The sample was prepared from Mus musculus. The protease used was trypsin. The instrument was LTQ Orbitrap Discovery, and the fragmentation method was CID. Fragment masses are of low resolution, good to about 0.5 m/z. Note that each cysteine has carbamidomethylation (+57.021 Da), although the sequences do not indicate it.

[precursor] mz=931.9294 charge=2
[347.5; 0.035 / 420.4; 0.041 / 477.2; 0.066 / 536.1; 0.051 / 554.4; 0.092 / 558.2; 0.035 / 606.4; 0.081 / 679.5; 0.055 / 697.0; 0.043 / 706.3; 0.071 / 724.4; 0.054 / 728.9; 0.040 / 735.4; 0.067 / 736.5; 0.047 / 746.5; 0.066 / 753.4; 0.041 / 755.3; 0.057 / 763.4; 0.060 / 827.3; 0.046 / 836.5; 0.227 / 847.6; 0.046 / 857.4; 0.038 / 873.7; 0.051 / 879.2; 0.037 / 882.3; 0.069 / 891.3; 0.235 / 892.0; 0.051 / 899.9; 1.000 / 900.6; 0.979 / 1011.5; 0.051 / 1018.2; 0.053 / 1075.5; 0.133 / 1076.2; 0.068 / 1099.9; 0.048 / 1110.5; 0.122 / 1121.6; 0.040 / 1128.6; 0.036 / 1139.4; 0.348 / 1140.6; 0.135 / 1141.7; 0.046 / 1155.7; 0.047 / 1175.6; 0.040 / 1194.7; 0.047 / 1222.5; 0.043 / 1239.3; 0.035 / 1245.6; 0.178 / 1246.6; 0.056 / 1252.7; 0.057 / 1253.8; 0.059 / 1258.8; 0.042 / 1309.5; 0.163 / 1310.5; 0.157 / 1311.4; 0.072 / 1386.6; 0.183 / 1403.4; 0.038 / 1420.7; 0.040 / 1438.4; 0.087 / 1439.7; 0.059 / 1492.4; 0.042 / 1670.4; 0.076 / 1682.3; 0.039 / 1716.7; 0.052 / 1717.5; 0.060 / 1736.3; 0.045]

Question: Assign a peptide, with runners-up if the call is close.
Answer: (pyro)-QNKAEGLGM(ox)VTEEGSGEK - 99%

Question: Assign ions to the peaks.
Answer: 477.2 [y5]; 606.4 [y6]; 735.4 [y7]; 836.5 [y8]; 1139.4 [y11]; 1252.7 [y12]; 1309.5 [y13]; 1438.4 [y14]; 554.4 [b5]; 724.4 [b7]; 1128.6 [b11]; 1386.6 [b13]; 1716.7 [b17]; 1121.6 [y11-H2O]; 1420.7 [y14-H2O]; 706.3 [b7-H2O]; 763.4 [b8-H2O]; 1110.5 [b11-H2O]; 753.4 [a8]; 1140.6 [y11 isotope]; 1310.5 [y13 isotope]

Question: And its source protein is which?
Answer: Ryanodine receptor 2 (Ryr2, E9Q401), residues 3810 to 3827.

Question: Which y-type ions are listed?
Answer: y5, y6, y7, y8, y11, y12, y13 and y14.

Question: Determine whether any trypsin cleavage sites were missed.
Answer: The missed-cleavage count is 1, with no cut after K3.